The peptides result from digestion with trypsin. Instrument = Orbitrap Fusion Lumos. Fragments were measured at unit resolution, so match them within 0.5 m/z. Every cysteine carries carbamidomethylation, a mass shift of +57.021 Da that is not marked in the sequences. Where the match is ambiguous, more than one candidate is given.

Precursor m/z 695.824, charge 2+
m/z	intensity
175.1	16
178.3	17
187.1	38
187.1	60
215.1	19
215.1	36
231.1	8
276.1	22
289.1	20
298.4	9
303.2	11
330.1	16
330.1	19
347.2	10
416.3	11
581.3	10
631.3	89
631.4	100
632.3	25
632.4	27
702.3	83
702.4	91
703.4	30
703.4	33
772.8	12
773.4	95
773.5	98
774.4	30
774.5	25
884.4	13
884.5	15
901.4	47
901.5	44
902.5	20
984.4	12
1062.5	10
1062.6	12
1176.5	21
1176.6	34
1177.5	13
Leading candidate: DVDCQAAGGTLQR
Est. probability: 0.99
PTMs: only the fixed ones | Molecular formula: C54H91N19O22S | Calculated mass: 1389.6307 Da | Bonds covered: 9 of 12 | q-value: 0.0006 | Measured neutral mass: 1389.633 Da | Order not fixed by the main ion series: D1-V2, G8-T10
Matched peaks:
175.1,y1+
303.2,y2+
416.3,y3+
631.4,y6+
702.4,y7+
773.5,y8+
901.4,y9+
1176.6,y11+
215.1,b2+
330.1,b3+
884.5,y9-NH3+
187.1,a2+
632.3,y6+ isotope
703.4,y7+ isotope
774.4,y8+ isotope
1177.5,y11+ isotope